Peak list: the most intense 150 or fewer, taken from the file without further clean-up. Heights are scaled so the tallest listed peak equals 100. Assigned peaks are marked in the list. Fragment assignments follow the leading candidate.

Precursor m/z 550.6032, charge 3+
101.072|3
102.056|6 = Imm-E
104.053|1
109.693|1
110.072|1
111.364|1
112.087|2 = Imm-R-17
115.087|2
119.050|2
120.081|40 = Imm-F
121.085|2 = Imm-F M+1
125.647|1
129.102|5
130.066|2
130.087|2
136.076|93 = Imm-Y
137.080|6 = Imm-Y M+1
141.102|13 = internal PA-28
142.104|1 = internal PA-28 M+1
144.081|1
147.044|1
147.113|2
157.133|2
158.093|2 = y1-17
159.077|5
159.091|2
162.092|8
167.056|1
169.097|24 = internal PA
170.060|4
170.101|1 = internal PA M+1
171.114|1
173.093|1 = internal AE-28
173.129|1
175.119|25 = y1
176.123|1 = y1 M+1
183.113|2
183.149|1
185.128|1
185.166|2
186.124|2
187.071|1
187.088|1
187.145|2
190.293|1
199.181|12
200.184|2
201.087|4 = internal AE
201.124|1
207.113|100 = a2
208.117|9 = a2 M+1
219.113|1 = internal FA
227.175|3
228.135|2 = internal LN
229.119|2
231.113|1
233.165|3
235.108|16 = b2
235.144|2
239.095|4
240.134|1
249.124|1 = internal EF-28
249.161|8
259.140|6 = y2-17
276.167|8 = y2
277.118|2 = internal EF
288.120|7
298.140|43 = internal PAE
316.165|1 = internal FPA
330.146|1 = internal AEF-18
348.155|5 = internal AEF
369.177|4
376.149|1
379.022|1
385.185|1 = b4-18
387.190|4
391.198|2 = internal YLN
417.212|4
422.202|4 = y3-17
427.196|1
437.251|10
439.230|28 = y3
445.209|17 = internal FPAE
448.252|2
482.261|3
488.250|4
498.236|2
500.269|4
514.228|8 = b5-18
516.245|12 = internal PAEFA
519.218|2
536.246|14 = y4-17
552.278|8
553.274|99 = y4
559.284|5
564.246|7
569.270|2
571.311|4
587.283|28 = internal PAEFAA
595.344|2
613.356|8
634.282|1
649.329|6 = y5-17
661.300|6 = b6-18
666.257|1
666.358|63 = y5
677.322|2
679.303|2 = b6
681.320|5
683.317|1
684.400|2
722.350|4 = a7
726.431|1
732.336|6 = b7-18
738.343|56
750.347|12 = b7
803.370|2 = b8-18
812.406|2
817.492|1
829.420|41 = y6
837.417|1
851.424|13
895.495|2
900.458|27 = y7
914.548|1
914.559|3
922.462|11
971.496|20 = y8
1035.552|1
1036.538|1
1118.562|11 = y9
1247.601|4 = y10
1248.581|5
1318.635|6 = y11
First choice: SFPAEFAAYLNYTR, 99%
Mods: none
Mass error: -0.5 ppm
Bond coverage: 12 of 13
Organism: Trypanosoma brucei
Observed mass: 1648.788 Da
Residues the ladder does not order: S1-F2

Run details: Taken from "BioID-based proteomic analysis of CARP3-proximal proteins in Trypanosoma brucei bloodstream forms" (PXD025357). Sample origin: Trypanosoma brucei. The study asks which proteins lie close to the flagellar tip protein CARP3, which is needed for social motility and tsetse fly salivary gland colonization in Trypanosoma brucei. Cleavage enzyme: trypsin. Spectrometer: Q Exactive. Processing: isotope clusters collapsed and converted to charge 1; other peaks left as measured.